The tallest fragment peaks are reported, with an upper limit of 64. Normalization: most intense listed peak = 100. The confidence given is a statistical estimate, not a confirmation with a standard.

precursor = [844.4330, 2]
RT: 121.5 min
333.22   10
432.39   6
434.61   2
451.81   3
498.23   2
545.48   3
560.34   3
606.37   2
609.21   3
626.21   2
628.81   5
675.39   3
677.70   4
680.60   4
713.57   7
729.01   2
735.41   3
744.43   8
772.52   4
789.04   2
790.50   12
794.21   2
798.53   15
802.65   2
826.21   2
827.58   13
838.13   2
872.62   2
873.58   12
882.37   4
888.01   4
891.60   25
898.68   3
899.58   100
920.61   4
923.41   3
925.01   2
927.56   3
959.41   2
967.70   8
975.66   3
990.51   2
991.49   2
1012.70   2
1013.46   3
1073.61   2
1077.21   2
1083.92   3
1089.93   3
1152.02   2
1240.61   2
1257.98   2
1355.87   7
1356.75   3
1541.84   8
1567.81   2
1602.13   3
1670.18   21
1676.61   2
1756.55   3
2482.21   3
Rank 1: ISQAFQDANPALVWK
Reliability: almost certain
Modifications: none; Molecular formula: C78H118N20O22; Precursor mass error: -12.7 ppm; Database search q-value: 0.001; Source protein: ZU5 domain-containing protein (dnl_38940, A0A975B9S7); Location: 297-311; Protein's organism: Desulfonema limicola; Neutral mass: 1686.851 Da; Order not shown by the fragments: I1-S2, A4-Q6, P10-A11
Peak assignments:
y2+ 333.22
y3+ 432.39
y4+ 545.48
b6+ 675.39
y12++ 680.60
y6+ 713.57
y13++ 744.43
b7-H2O+ 772.52
b7+ 790.50
y7+ 827.58
y8+ 898.68
b9+ 975.66
b13+ 1355.87
b13+ isotope 1356.75
b14+ 1541.84

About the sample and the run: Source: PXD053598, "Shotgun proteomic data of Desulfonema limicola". Sample from Desulfonema limicola str. Jadebusen. Sample conditions: strain: Jadebusen; material: cells; extract: whole-cell urea/thiourea lysate, tryptic in-solution digest (shotgun). Cleaved with trypsin. The spectra were recorded on Bruker Daltonics amaZon series. MS2 resolution: low (0.5 m/z tolerance).